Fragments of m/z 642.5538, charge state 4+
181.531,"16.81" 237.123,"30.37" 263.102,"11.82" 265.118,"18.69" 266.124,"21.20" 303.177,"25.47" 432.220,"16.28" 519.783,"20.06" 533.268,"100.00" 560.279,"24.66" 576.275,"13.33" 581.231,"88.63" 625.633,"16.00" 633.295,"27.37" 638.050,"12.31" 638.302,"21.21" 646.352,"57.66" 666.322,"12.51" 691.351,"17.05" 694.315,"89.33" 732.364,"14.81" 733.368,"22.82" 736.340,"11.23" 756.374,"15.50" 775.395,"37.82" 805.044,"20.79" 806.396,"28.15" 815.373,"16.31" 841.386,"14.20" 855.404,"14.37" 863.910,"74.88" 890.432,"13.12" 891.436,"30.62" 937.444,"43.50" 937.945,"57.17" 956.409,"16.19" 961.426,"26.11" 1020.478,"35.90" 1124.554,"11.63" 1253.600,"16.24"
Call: HQEGEIFDTEKEK[Carboxymethyl]YEITEQR
Est. probability: 0.75
Runners-up: none found
Peak annotations:
181.531,"16.81"(none) 237.123,"30.37"(none) 263.102,"11.82"(FD internal) 265.118,"18.69"(none) 266.124,"21.20"(b2) 303.177,"25.47"(y2) 432.220,"16.28"(y3) 519.783,"20.06"(none) 533.268,"100.00"(y4) 560.279,"24.66"(none) 576.275,"13.33"(y13+++) 581.231,"88.63"(b5) 625.633,"16.00"(none) 633.295,"27.37"(none) 638.050,"12.31"(p-H2O++++) 638.302,"21.21"(p-NH3++++) 646.352,"57.66"(y5) 666.322,"12.51"(a6) 691.351,"17.05"(y10++) 694.315,"89.33"(b6) 732.364,"14.81"(none) 733.368,"22.82"(none) 736.340,"11.23"(none) 756.374,"15.50"(none) 775.395,"37.82"(y6) 805.044,"20.79"(none) 806.396,"28.15"(y12++) 815.373,"16.31"(b13++) 841.386,"14.20"(b7) 855.404,"14.37"(y13-NH3++) 863.910,"74.88"(y13++) 890.432,"13.12"(none) 891.436,"30.62"(none) 937.444,"43.50"(y14++) 937.945,"57.17"(y14++ 13C) 956.409,"16.19"(b8) 961.426,"26.11"(b15++) 1020.478,"35.90"(none) 1124.554,"11.63"(y8) 1253.600,"16.24"(y9)

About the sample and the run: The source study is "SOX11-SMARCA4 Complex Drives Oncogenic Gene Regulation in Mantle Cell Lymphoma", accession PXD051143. The sample derives from Homo sapiens. Conditions of this sample: strain: JVM2; material: nuclear protein extract; genotype: BioID2-SOX11 fusion; treatment: doxycycline 0.1 ug/mL and biotin 50 uM; time: 24 h; extract: streptavidin pull-down of biotinylated proteins. Protein cleavage by trypsin. MS instrument: Orbitrap Fusion Lumos | fragmentation: HCD.